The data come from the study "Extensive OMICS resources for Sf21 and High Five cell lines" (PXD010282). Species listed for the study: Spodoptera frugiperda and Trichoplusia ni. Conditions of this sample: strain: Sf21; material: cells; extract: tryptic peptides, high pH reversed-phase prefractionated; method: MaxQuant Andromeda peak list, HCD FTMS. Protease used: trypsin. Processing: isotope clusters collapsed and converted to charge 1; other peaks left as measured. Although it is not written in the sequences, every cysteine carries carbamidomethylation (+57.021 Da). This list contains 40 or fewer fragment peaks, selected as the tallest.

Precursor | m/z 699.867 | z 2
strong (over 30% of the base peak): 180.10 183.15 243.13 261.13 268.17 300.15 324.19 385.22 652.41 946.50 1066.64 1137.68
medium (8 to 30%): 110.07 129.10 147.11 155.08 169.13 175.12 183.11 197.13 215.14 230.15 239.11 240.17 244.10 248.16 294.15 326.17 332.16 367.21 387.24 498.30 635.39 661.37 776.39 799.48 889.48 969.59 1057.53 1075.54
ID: [-17.0265]-QVLEGLDYLHTK, 0.99
Molecular formula: C64H99N15O20
Calculated mass: 1397.7191 Da
Bond coverage: 9 of 11
Neutral mass: 1397.719 Da
Residues whose order the peaks leave open: Q1-L3
Matched peaks: [(110.07, "immonium H"), (129.10, "y1-H2O"), (147.11, "y1"), (183.11, "a2"), (230.15, "y2-H2O"), (248.16, "y2"), (300.15, "int. LEG"), (324.19, "b3"), (367.21, "y3-H2O"), (385.22, "y3"), (498.30, "y4"), (661.37, "y5"), (776.39, "y6"), (889.48, "y7"), (946.50, "y8"), (1057.53, "y9-H2O"), (1075.54, "y9")]